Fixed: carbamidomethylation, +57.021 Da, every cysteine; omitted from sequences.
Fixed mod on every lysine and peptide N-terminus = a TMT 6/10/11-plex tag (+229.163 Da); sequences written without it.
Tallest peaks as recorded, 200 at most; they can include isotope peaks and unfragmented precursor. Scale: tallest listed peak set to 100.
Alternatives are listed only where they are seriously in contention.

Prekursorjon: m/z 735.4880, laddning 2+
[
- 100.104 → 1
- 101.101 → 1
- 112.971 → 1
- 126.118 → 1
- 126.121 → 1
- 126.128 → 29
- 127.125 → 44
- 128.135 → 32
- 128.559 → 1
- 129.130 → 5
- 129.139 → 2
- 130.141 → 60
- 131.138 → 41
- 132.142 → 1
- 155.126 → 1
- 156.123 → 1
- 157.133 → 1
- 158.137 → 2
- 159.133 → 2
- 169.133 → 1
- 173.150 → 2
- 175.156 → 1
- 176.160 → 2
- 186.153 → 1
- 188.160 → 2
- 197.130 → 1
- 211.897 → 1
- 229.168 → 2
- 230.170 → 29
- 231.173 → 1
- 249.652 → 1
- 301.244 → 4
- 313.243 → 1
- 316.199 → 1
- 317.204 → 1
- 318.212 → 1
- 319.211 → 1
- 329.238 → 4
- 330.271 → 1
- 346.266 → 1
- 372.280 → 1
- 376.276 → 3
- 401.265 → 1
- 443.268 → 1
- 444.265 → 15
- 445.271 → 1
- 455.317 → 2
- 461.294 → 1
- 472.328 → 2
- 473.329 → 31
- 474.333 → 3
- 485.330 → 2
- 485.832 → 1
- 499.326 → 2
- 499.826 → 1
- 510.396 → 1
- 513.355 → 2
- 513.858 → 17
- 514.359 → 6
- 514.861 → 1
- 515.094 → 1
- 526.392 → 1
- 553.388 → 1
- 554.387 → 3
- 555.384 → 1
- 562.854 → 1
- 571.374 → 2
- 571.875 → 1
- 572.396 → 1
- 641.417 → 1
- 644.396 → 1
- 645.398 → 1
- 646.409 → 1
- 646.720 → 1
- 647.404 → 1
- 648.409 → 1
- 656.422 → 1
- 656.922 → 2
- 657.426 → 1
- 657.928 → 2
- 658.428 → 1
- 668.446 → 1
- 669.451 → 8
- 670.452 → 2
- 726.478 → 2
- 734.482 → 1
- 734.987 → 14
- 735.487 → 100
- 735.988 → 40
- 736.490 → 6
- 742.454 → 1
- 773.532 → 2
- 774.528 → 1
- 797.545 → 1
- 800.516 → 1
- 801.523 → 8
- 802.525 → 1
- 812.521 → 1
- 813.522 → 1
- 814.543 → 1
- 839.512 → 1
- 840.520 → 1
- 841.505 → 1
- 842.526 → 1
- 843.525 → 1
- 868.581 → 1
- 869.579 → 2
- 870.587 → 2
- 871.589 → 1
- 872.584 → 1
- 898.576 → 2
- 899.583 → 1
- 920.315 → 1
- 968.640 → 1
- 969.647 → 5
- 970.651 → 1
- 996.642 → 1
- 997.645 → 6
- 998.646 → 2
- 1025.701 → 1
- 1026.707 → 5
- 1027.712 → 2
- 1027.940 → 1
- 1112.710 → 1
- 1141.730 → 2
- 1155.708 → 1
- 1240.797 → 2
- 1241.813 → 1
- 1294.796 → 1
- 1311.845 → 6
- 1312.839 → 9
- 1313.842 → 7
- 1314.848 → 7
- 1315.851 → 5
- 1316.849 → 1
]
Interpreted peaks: 126.118 [tag reporter], 126.121 [tag reporter], 126.128 [tag reporter], 127.125 [tag reporter], 128.135 [tag reporter], 129.130 [tag reporter], 129.139 [tag reporter], 130.141 [tag reporter], 131.138 [tag reporter], 132.142 [tag reporter M+1], 169.133 [internal PV-CO], 197.130 [internal PV], 230.170 [tag ion], 231.173 [tag ion M+1], 301.244 [a1+], 329.238 [b1+], 376.276 [y1+], 444.265 [b2+], 445.271 [b2+ M+1], 455.317 [y2-H2O+], 473.329 [y2+], 474.333 [y2+ M+1], 499.326 [b5++], 499.826 [b5++ M+1], 513.858 [y5++], 514.359 [y5++ M+1], 514.861 [y5++ M+2], 554.387 [y3-H2O+], 562.854 [y6-NH3++], 571.374 [y6++], 571.875 [y6++ M+1], 572.396 [y3+], 669.451 [y4+], 670.452 [y4+ M+1], 726.478 [p-H2O++], 735.487 [p++], 735.988 [p++ M+1], 736.490 [p++ M+2], 773.532 [a3+], 801.523 [b3+], 802.525 [b3+ M+1], 870.587 [a4+], 871.589 [a4+ M+1], 898.576 [b4+], 899.583 [b4+ M+1], 969.647 [a5+], 970.651 [a5+ M+1], 997.645 [b5+], 998.646 [b5+ M+1], 1026.707 [y5+], 1027.712 [y5+ M+1], 1141.730 [y6+]
Candidate sequences:
  VDKPVPK | confident
Formula: C60[13C]12H123N12[15N]3O16 | Calculated mass: 1468.9586 Da | Share of listed intensity explained: 82% | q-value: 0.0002 | Residues whose order the peaks leave open: none

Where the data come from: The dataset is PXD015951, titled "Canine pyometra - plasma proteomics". Material from Canis lupus familiaris was analysed. Lithium-heparin plasma; BCA, reduction (DTT), alkylation (IAA), acetone precipitation, trypsin digestion; TMT sixplex labelling with pooled internal standard at 126; nanoLC C18 50 cm, 120 min gradient; Q Exactive Plus DDA Top8 positive mode, HCD. Conditions of this sample: material: blood plasma. Digested with trypsin. Data were collected on Q Exactive Plus.